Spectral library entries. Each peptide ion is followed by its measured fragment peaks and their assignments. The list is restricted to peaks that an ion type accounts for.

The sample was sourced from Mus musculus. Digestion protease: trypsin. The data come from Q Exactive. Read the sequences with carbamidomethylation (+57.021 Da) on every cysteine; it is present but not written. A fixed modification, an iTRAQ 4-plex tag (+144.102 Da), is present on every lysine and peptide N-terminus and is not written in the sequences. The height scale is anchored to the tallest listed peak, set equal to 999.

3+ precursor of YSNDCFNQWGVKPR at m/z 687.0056
(101.071 79) <immonium Q>
(120.081 707) <immonium F>
(133.043 211) <immonium C(cam)>
(136.076 170) <immonium Y>
(145.108 493) <tag ion>
(158.092 68) <y1-NH3>
(159.092 448) <immonium W>
(175.119 337) <y1>
(243.109 50) <NQ internal>
(255.145 84) <y2-NH3>
(262.118 56) <FN internal>
(272.172 356) <y2>
(280.178 84) <a1>
(308.173 237) <b1>
(317.109 83) <SND internal>
(350.733 95) <y5 2+>
(370.257 88) <KP internal>
(395.205 68) <b2>
(429.295 287) <GVK internal>
(435.259 59) <y6-NH3 2+>
(443.772 82) <y6 2+>
(499.291 118) <y7-NH3 2+>
(509.247 256) <b3>
(527.343 65) <y3-NH3>
(544.369 194) <y3>
(607.248 55) <b4-NH3>
(615.375 137) <WGVK internal>
(624.275 851) <b4>
(643.438 117) <y4>
(683.434 116) <y5-NH3>
(700.459 999) <y5>
(756.311 160) <a5>
(784.305 382) <b5>
(869.516 80) <y6-NH3>
(886.538 575) <y6>
(903.379 73) <a6>
(931.375 97) <b6>
(997.573 194) <y7-NH3>
(1014.598 156) <y7>
(1045.416 103) <b7>
(1111.617 77) <y8-NH3>
(1128.639 157) <y8>
(1275.718 50) <y9>
Probability: 0.99

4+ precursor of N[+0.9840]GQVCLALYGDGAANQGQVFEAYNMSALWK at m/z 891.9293
(101.071 62) <immonium Q>
(120.081 402) <immonium F>
(133.043 147) <immonium C(cam)>
(136.076 898) <immonium Y>
(145.108 184) <tag ion>
(159.092 200) <immonium W>
(186.087 131) <GQ internal>
(228.134 72) <QV internal>
(243.109 79) <NQ internal>
(244.092 76) <DGA internal>
(249.123 72) <FE-CO internal>
(260.136 56) <b1>
(277.118 114) <FE internal>
(278.113 61) <YN internal>
(291.215 878) <y1>
(300.130 52) <b2-NH3>
(314.147 87) <ANQ internal>
(336.118 65) <YGD internal>
(348.155 56) <FEA internal>
(417.219 52) <a3>
(428.188 59) <b3-NH3>
(445.217 312) <b3>
(460.267 87) <y2-NH3>
(477.294 834) <y2>
(516.294 79) <a4>
(544.285 422) <b4>
(590.379 371) <y3>
(661.416 207) <y4>
(676.319 74) <a5>
(704.315 574) <b5>
(748.449 328) <y5>
(789.406 81) <a6>
(817.400 484) <b6>
(860.441 70) <a7>
(879.496 137) <y6>
(887.440 99) <parent-H2O 4+>
(888.437 999) <b7>
(973.525 57) <a8>
(993.533 145) <y7>
(1001.521 607) <b8>
(1156.599 123) <y8>
(1227.636 79) <y9>
Probability: 0.98